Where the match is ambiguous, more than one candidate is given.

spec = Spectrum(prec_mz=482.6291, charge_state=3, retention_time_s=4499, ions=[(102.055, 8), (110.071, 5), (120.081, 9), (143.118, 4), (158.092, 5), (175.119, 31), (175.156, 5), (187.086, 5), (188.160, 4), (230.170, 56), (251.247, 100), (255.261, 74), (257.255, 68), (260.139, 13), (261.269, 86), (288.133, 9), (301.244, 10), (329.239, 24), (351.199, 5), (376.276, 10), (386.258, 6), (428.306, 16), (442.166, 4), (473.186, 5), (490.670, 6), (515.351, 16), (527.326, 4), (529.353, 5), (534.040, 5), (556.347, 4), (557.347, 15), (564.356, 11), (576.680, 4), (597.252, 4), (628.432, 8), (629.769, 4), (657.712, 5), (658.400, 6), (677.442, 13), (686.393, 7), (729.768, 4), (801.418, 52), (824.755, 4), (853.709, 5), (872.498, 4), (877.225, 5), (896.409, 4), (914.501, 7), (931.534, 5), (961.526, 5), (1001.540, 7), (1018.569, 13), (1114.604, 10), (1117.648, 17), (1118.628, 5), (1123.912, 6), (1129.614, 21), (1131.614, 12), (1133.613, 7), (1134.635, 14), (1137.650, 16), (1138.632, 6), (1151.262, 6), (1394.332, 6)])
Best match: [+229.1629]-VVEEDLK[+229.1629]R
Conf.: 99%
Mods: a TMT 6/10/11-plex tag on the N-terminus and a TMT 6/10/11-plex tag on K7; Calculated monoisotopic mass: 1444.8655 Da; Bonds covered: 7 of 7; Source protein: T-complex protein 1 subunit eta (MGAL_10B032682, A0A8B6BET1); Taxon: Mytilus galloprovincialis
Matched peaks: 175.12 y1 | 1018.57 y6 | 1117.65 y7 | 329.24 b1 | 428.31 b2 | 557.35 b3 | 686.39 b4 | 801.42 b5 | 914.50 b6 | 158.09 y1-NH3 | 515.35 y2-NH3 | 628.43 y3-NH3 | 872.50 y5-NH3 | 1001.54 y6-NH3 | 301.24 a1 | 529.35 a3 | 658.40 a4 | 473.19 VEED internal | 102.06 E immonium | 230.17 cleaved tag

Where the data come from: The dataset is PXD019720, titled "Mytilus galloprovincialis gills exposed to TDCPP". The biological source of the sample is Mytilus galloprovincialis. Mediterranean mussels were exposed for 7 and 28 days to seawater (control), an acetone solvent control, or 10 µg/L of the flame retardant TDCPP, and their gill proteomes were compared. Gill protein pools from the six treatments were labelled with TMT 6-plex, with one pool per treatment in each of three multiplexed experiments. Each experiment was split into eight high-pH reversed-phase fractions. Sample details: run type: fraction series; material: gills; mixed conditions: control, solvent control (acetone) and TDCPP 10 µg/L at 7 and 28 days; extract: high pH reversed-phase peptide fraction; fraction: fraction 3. Digestion: trypsin. MS/MS acquired on LTQ Orbitrap Elite.